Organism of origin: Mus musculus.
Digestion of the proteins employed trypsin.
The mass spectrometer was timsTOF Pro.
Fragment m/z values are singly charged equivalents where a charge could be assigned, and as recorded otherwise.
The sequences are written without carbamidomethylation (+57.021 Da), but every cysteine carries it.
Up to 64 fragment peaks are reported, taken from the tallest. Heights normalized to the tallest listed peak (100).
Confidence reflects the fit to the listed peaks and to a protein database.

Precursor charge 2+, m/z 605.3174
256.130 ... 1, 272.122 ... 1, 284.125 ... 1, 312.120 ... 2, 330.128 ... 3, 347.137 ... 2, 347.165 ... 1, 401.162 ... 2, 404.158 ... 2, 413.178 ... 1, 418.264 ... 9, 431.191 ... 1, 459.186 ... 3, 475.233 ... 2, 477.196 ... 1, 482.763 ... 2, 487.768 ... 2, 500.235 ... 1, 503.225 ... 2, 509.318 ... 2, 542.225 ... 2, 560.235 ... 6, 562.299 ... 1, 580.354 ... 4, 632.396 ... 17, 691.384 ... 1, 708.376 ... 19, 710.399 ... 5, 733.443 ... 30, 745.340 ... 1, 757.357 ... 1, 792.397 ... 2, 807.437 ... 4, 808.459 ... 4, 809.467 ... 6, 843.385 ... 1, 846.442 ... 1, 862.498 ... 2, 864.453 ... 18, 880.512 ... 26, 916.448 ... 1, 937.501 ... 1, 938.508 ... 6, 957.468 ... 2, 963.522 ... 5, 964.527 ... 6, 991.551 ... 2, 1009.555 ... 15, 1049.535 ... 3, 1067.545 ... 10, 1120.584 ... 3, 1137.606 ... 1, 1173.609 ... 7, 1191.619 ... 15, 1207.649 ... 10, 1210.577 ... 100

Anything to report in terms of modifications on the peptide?
Yes. To report: hydroxyisobutyrylation on K6.

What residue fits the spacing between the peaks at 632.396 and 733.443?
The gap amounts to 101.047; the matching residue is threonine (T) at residue mass 101.048.

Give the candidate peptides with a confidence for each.
EAEFTK[hydroxyisobutyryl]SIAK
Probability: 90%

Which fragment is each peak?
- 733.443: y_6
- 880.512: y_7
- 632.396: y_5
- 1009.555: y_8
- 418.264: y_4
- 560.235: b_5-H2O
- 459.186: b_4-H2O
- 330.128: b_3
- 862.498: y_7-H2O
- 991.551: y_8-H2O
- 312.120: b_3-H2O
- 477.196: b_4

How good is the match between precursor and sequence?
Calculated m/z: 605.3217; error: -7.1 ppm.

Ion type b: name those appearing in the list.
b3 and b4.

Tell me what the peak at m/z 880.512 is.
The ion y_7 gives the peak at m/z 880.512; it corresponds to the last 7 residues (FTKSIAK), charge 1+.